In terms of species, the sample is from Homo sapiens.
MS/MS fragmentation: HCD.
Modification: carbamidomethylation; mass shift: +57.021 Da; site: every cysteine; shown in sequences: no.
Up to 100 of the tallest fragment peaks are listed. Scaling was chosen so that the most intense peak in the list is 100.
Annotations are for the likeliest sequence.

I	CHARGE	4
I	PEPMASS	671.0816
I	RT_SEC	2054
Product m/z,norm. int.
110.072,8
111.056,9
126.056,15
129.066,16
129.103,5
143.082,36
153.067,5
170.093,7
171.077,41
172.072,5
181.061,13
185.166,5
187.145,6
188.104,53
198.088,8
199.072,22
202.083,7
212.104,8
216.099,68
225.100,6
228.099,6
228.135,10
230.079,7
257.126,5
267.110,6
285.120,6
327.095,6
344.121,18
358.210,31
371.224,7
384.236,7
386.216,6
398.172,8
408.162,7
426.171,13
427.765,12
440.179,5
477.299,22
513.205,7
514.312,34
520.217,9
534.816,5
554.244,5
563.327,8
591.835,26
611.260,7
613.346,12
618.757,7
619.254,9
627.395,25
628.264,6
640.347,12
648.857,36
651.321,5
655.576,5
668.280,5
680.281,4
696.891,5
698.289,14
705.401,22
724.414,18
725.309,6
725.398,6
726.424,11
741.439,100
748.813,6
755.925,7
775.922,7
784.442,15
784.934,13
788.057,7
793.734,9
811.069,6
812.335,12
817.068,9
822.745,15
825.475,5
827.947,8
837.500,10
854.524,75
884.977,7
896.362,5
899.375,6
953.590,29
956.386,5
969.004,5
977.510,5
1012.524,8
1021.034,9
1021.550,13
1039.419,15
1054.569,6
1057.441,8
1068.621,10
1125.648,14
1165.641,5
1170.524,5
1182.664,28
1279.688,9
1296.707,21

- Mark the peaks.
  [(358.210, "y3"), (514.312, "y4"), (627.395, "y5"), (741.439, "y6"), (371.224, "y6++"), (854.524, "y7"), (427.765, "y7++"), (953.590, "y8"), (477.299, "y8++"), (1068.621, "y9"), (534.816, "y9++"), (1125.648, "y10"), (563.327, "y10++"), (1182.664, "y11"), (591.835, "y11++"), (1296.707, "y12"), (648.857, "y12++"), (705.401, "y13++"), (755.925, "y14++"), (784.442, "y15++"), (827.947, "y16++"), (884.977, "y17++"), (977.510, "y19++"), (1021.034, "y20++"), (793.734, "y24+++"), (822.745, "y25+++"), (216.099, "b2"), (129.103, "y1-H2O"), (724.414, "y6-NH3"), (837.500, "y7-NH3"), (1165.641, "y11-NH3"), (1279.688, "y12-NH3"), (640.347, "y12-NH3++"), (696.891, "y13-NH3++"), (775.922, "y15-NH3++"), (969.004, "y19-NH3++"), (1012.524, "y20-NH3++"), (198.088, "b2-H2O"), (199.072, "b2-NH3"), (285.120, "b3-H2O"), (188.104, "a2"), (172.072, "int NG"), (202.083, "int NS"), (212.104, "int PN"), (225.100, "int SH"), (228.135, "int LN"), (230.079, "int GGD"), (344.121, "int NGGD"), (384.236, "int NLR"), (110.072, "immonium H")]

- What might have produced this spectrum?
  NTSGGSHSGQNSGTLNGGDVINLRPNK, probability 99%